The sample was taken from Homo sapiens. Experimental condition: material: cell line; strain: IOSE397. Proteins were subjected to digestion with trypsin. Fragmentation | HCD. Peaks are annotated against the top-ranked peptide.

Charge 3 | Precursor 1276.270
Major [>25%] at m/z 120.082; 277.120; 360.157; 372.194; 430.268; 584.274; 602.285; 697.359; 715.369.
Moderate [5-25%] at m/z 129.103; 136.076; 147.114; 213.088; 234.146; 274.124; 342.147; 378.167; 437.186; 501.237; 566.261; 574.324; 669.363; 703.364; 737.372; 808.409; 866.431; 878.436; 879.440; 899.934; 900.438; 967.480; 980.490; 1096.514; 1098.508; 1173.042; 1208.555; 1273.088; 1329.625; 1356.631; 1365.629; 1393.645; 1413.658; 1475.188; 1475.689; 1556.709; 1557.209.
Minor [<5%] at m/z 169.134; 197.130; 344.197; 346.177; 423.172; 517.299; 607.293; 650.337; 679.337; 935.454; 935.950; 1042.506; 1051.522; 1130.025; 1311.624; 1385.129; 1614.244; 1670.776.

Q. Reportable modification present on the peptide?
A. Yes. Present: cyclisation to pyroglutamate on the N-terminus and carbamidomethylation on C15.

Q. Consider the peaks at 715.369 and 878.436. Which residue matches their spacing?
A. Between the peaks lies a gap of 163.067, matching tyrosine (Y), for which the residue mass is 163.063.

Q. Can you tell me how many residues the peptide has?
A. 34 residues in total.

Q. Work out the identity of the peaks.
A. 147.114 -> y1+ +K, 234.146 -> y2+ +S, 430.268 -> y4+ +PV, 517.299 -> y5+ +S, 574.324 -> y6+ +G, 703.364 -> y7+ +E, 866.431 -> y8+ +Y, 967.480 -> y9+ +T, 1096.514 -> y10+ +E, 1356.631 -> y12+ +PY, 1413.658 -> y13+ +G, 1670.776 -> y15+ +EQ, 899.934 -> y16++ +K, 935.454 -> y17++ +A, 1173.042 -> y21++, 1208.555 -> y22++ +A, 1273.088 -> y23++ +E, 1329.625 -> y24++ +L, 1393.645 -> y26++ +GA, 1475.188 -> y27++ +Y, 1556.709 -> y28++ +Y, 372.194 -> b3+ +(pyro)-QIF, 501.237 -> b4+ +E, 602.285 -> b5+ +T, 715.369 -> b6+ +I, 878.436 -> b7+ +Y, 1098.508 -> b9+ +YG, 129.103 -> y1-H2O+, 1385.129 -> y26-NH3++, 584.274 -> b5-H2O+, 697.359 -> b6-H2O+, 197.130 -> a2+, 344.197 -> a3+, 277.120 -> internal FE, 360.157 -> internal FET-H2O, 378.167 -> internal FET, 120.082 -> F immonium, 136.076 -> Y immonium, 879.440 -> b7+ iso1, 900.438 -> y16++ iso1, 935.950 -> y17++ iso1, 1475.689 -> y27++ iso1, 1557.209 -> y28++ iso1

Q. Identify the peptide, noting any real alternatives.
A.
- (pyro)-QIFETIYYGALEASC(cam)DLAKEQGPYETYEGSPVSK (confidence 99%)

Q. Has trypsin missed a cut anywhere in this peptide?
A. 1: after K19.